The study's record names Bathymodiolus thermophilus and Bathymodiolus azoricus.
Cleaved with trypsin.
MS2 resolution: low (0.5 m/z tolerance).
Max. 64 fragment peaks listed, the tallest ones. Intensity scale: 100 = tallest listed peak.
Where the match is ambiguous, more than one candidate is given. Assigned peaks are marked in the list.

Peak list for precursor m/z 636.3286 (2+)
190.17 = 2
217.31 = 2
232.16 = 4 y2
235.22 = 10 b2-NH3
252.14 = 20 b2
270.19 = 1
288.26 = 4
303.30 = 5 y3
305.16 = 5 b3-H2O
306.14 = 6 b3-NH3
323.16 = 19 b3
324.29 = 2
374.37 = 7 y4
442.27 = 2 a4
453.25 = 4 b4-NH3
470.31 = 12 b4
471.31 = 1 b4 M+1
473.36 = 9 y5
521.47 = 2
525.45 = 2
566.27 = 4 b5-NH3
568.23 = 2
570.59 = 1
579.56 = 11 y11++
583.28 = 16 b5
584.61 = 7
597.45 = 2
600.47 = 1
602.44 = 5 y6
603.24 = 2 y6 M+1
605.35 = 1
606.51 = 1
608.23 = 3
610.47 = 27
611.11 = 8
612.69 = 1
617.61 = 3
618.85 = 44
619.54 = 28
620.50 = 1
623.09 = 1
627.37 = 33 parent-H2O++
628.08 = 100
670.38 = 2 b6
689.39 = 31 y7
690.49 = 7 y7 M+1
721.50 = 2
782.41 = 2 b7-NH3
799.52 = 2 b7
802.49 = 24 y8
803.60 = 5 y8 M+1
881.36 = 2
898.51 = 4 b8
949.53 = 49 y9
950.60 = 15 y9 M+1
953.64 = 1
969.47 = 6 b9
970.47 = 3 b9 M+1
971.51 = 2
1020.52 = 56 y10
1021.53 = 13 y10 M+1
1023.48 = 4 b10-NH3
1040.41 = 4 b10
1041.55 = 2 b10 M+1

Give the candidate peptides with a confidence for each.
NHAFISEVAAGR - 99%

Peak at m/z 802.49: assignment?
You are looking at y8 at m/z 802.49, which corresponds to the last 8 residues (ISEVAAGR), charge 1+.

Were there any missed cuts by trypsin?
No.

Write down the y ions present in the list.
y2, y3, y4, y5, y6, y7, y8, y9, y10 and y11.

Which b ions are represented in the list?
b2, b3, b4, b5, b6, b7, b8, b9 and b10.